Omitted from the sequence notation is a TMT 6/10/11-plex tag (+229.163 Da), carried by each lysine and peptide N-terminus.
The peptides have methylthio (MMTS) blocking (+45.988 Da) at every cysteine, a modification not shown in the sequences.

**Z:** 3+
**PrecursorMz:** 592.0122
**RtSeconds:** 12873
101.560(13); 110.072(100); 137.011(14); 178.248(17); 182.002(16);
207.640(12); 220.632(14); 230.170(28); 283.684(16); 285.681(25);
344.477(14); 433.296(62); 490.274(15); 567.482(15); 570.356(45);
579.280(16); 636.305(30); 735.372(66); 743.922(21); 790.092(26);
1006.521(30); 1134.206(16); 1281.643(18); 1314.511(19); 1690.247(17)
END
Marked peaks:
110.072,imm(H)
735.372,b5
433.296,y2
570.356,y3
1006.521,b8
636.305,b4
230.170,intact tag
285.681,y3++
579.280,b3
First choice: LCSGVLGTVVHGK
Match probability: 99%
Mods: only the fixed ones
Chemical formula: C72[13C]8H138N18[15N]2O20S2
Mass error: +5.7 ppm
Matched intensity: 61%
Bonds covered: 6 of 12
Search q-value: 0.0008
From protein: Mitochondrial carrier homolog 2 (MTCH2, G1SQW0)
Residues: 78-90
Protein's organism: Oryctolagus cuniculus
Precursor neutral mass: 1773.015 Da
Order taken from the database: L1-S3, L6-T8, G12-K13

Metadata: Sample organism: Oryctolagus cuniculus. The study tests whether microflow LC-MS/MS can replace nanoflow LC-MS/MS for deep TMT-based proteomics, applied to rabbit left ventricular myocardium from severe daunorubicin-induced cardiomyopathy. Three daunorubicin-treated and three saline control rabbits were TMT-labelled, pooled, and analysed after 1D or 2D (high-pH fractionation) separation. Experimental condition: strain: New Zealand White; material: left ventricular myocardium; tmt channels: daunorubicin-treated and saline control, 3 animals each. Digestion was done with trypsin. Instrument: Q Exactive; fragmentation: HCD.